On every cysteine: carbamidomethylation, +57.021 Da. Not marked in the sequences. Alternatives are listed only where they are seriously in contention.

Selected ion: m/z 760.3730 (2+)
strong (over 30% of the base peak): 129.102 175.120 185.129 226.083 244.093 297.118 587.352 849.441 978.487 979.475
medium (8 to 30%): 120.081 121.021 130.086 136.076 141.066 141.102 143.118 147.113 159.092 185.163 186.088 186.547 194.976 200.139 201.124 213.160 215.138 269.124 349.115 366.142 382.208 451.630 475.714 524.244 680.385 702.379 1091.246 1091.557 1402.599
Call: ENANIEFDALVER
Confidence: secure, 99%
Modified residues: none; Formula: C65H102N18O24; Calculated monoisotopic mass: 1518.7314 Da; Bond coverage: 7 of 12; Precursor neutral mass: 1518.731 Da
Assigned peaks: 175.120 y1, 587.352 y5, 702.379 y6, 849.441 y7, 978.487 y8, 1091.557 y9, 244.093 b2, 226.083 b2-H2O, 297.118 b3-H2O, 524.244 b5-H2O, 185.129 AL internal, 185.163 LV-CO internal, 186.088 NA internal, 213.160 LV internal, 120.081 imm(F)

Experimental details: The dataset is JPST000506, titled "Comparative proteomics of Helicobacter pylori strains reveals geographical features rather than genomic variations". Recorded for this sample: organism: Helicobacter pylori. The digest was prepared with trypsin.